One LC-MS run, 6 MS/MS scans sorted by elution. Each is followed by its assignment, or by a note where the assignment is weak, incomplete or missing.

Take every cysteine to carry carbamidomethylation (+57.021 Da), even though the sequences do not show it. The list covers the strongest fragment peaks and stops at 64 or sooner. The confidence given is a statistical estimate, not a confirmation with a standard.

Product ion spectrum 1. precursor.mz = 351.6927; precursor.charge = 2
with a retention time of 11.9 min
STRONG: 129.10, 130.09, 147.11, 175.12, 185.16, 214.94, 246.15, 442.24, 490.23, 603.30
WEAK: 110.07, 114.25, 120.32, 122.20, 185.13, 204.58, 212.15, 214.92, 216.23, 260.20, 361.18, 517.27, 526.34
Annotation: -
Sequence: not identified
Measured neutral mass: 701.371 Da

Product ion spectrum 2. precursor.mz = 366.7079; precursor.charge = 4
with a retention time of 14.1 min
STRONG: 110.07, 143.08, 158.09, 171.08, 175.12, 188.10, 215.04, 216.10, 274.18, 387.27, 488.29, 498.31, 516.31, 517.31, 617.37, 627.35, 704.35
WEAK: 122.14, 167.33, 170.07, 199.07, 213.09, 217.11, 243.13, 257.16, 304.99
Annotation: -
Sequence: not identified
Measured neutral mass: 1462.802 Da

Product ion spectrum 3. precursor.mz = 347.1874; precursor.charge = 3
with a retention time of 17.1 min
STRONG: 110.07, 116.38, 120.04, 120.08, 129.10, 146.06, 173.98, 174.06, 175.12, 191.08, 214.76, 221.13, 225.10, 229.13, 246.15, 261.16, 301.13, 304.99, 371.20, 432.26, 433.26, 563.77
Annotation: -
Sequence: no reliable match
Measured neutral mass: 1038.540 Da

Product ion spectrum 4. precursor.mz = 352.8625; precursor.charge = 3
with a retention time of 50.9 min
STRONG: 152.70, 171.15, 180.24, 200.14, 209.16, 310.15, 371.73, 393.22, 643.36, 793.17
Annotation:
  393.22 y3 +FAR
  643.36 y5 +LH
  200.14 a2
Sequence: NLWLHFAR (35%)
Measured neutral mass: 1055.566 Da

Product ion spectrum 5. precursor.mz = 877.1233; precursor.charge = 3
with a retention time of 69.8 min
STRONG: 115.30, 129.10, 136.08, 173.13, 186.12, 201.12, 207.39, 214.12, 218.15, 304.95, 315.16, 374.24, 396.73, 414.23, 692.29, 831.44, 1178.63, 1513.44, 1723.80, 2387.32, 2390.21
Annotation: -
Sequence: unidentified
Measured neutral mass: 2628.348 Da

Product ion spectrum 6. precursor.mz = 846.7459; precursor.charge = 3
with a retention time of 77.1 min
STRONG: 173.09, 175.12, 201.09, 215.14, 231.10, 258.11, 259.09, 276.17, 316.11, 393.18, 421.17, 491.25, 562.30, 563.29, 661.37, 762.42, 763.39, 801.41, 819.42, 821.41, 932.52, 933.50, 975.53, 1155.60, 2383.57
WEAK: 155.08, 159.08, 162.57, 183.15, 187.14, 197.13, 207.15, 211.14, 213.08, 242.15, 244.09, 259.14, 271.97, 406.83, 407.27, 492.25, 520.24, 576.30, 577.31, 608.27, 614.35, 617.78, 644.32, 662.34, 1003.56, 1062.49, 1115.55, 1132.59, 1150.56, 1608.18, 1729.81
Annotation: -
Sequence: no confident match
Measured neutral mass: 2537.216 Da

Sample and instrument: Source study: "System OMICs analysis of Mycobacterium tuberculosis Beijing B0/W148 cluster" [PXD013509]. The biological material was derived from Mycobacterium tuberculosis. Sample conditions: material: cells; medium: Middlebrook 7H9 with OADC; extract: whole-cell lysate, in-gel trypsin digest. Digestion enzyme: trypsin. The spectra were recorded on Q Exactive.